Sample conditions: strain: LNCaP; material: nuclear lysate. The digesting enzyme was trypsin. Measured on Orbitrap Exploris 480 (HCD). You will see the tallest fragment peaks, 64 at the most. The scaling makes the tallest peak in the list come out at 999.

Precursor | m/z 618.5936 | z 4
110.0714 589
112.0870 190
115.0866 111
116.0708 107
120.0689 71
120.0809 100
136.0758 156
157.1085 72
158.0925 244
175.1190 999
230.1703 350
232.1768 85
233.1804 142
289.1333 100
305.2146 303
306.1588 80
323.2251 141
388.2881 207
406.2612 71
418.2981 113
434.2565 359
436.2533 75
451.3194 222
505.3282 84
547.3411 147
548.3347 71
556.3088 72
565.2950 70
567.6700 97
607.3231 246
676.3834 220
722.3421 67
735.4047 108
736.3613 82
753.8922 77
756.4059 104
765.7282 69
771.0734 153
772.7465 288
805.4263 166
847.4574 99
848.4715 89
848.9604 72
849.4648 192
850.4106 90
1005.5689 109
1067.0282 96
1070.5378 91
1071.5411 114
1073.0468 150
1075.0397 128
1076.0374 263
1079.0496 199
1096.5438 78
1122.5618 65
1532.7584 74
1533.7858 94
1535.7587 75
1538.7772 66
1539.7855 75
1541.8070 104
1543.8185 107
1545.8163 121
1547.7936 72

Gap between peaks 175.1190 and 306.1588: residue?
The gap comes to 131.0398. The residue that fits is methionine (M), residue mass 131.0405.

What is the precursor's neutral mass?
In daltons, 2470.345, from (m/z − 1.00728) × 4.

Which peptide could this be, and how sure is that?
(+304.21)-ELEELRDK(+304.21)NESLTMR
Probability correct: 99%

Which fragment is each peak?
112.0870 Imm-R-NH3; 157.1085 y(1)-H2O; 158.0925 y(1)-NH3; 175.1190 y(1); 289.1333 y(2)-NH3; 305.2146 intact tag; 306.1588 y(2); 406.2612 a(1); 434.2565 b(1); 547.3411 b(2); 556.3088 y(11) 3+; 607.3231 y(5); 676.3834 b(3); 736.3613 y(6); 805.4263 b(4); 850.4106 y(7)